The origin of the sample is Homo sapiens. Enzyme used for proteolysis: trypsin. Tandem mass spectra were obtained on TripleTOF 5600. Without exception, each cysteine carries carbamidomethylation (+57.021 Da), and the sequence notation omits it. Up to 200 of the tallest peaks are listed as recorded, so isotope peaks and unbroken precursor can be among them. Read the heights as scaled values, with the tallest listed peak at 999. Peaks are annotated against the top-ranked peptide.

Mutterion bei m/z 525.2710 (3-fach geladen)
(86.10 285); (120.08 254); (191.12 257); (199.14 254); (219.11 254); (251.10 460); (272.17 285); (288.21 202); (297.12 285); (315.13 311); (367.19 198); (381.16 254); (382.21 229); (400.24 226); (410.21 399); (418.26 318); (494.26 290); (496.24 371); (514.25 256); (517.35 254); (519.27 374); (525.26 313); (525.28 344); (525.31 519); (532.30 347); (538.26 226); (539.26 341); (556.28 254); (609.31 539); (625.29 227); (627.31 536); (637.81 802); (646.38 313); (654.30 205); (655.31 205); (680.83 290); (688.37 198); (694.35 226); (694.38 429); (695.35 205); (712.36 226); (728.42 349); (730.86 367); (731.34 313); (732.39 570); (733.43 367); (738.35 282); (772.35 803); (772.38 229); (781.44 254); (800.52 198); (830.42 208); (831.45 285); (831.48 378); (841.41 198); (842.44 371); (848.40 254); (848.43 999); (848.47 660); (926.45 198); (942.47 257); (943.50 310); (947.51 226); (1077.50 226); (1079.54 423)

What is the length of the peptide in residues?
Its length is 15 residues.

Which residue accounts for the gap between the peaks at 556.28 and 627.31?
Gap: 71.03 | Match: alanine (A) | Residue mass: 71.04

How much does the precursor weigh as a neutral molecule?
1572.791 Da [(m/z − 1.00728) × 3].

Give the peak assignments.
646.38 -> y6; 848.43 -> y8 +DS; 947.51 -> y9 +V; 315.13 -> b3 +EAN; 556.28 -> b5 +IQ; 627.31 -> b6 +A; 841.41 -> b8 +VD; 830.42 -> y8-H2O; 297.12 -> b3-H2O; 410.21 -> b4-H2O; 538.26 -> b5-H2O; 519.27 -> precursor-H2O+++; 525.28 -> precursor+++

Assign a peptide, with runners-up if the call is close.
EANIQAVDSEVGLTK
ID confidence: near certain

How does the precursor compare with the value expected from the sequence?
The theoretical value, m/z 525.2738, yields a relative error of -5.3 ppm.

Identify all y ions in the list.
y6, y8 and y9.

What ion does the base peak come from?
m/z 848.43 represents y8, namely the last 8 residues (DSEVGLTK), charge 1+.